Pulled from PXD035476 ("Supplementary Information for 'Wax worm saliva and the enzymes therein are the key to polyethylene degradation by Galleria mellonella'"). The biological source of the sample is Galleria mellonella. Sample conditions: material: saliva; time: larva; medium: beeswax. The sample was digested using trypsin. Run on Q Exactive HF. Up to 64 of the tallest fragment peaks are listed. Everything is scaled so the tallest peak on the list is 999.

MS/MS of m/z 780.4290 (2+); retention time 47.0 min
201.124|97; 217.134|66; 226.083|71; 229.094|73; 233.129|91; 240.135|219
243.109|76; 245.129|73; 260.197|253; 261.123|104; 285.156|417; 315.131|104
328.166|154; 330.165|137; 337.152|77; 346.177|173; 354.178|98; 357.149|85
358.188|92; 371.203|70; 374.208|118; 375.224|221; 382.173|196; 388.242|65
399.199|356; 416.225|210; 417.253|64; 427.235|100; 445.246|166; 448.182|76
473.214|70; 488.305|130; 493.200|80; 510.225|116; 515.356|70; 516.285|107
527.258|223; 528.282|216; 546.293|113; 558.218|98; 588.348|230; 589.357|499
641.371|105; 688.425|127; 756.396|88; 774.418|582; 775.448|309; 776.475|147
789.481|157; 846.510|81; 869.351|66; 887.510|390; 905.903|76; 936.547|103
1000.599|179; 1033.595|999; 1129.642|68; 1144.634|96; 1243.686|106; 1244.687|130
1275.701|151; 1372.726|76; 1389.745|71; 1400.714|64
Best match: (+57.02)-LNNQPFTVTIDIK 0.80
Observed mass: 1558.843 Da
What each peak is:
y2: 260.197
y3: 375.224
y4: 488.305
y5: 589.357
y6: 688.425
y8: 936.547
y9: 1033.595
y11: 1275.701
y12: 1389.745
b2: 285.156
b3: 399.199
b4: 527.258
y10-17: 1144.634
y12-17: 1372.726
b3-17: 382.173
a3: 371.203
internal TV: 201.124
internal PF-28: 217.134
internal NN: 229.094
internal NQ: 243.109
internal PF: 245.129
internal PFT-18: 328.166
internal TID: 330.165
internal PFT: 346.177
internal PFTV: 445.246
internal PFTVT: 546.293